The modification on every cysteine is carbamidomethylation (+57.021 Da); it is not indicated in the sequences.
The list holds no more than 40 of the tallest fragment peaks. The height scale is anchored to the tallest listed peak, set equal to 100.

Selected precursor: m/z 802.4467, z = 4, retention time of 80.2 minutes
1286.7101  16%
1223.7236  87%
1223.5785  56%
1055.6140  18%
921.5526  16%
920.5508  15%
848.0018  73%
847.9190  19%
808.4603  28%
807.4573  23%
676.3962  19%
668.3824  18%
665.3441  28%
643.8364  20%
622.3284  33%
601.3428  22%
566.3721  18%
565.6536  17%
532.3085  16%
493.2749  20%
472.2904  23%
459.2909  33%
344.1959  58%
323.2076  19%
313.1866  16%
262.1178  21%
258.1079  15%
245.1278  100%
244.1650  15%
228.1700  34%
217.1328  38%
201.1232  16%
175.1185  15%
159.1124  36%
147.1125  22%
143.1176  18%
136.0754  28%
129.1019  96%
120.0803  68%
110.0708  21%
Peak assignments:
y1 +K: 147.11
y4 +PSK: 459.29
y15+++: 565.65
b5: 665.34
b11++: 643.84
y1-H2O: 129.10
immonium F: 120.08
Interpretation: LKEFM[Oxidation]PPGLQELIPFVKPAPIEQEPSKK [about even, 60%]

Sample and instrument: Species sampled: Homo sapiens. Sample details: clinical group: histologically normal; time: adult; material: pancreas; extract: SDS-PAGE gel protein fractionation; method: gel fractionation, LTQ Orbitrap Elite; fraction: 13. Proteins were cut into peptides with trypsin. Fragment ions were generated by HCD.